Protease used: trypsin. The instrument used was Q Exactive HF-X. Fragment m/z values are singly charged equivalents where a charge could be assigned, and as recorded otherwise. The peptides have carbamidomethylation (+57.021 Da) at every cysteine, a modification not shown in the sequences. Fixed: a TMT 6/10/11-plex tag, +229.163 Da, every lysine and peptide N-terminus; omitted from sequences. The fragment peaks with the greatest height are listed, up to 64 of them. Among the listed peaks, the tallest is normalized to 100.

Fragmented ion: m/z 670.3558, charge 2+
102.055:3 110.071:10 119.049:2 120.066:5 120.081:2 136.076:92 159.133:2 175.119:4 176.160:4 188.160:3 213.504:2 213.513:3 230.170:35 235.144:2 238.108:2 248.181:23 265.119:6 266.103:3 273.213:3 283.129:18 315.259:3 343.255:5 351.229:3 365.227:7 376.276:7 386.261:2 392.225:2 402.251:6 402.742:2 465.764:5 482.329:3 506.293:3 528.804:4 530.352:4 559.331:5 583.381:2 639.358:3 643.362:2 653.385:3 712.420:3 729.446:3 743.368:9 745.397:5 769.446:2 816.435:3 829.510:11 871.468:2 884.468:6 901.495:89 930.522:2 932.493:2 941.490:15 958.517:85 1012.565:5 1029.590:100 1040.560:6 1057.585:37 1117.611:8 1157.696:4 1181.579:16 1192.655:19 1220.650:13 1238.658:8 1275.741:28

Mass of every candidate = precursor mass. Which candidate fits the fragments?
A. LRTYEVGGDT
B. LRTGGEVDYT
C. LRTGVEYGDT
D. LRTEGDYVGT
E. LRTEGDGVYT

The answer is LRTEGDGVYT, option E.

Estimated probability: 0.99
Assigned peaks: 102.055 (y1-H2O) | 120.066 (y1) | 136.076 (Y immonium) | 230.170 (whole tag) | 265.119 (y2-H2O) | 283.129 (y2) | 315.259 (a1) | 343.255 (b1) | 482.329 (b2-NH3) | 583.381 (b3-NH3) | 712.420 (b4-NH3) | 729.446 (b4) | 769.446 (b5-NH3) | 884.468 (b6-NH3) | 901.495 (b6) | 930.522 (a7) | 941.490 (b7-NH3) | 958.517 (b7) | 1029.590 (a8) | 1040.560 (b8-NH3) | 1057.585 (b8) | 1192.655 (a9) | 1220.650 (b9)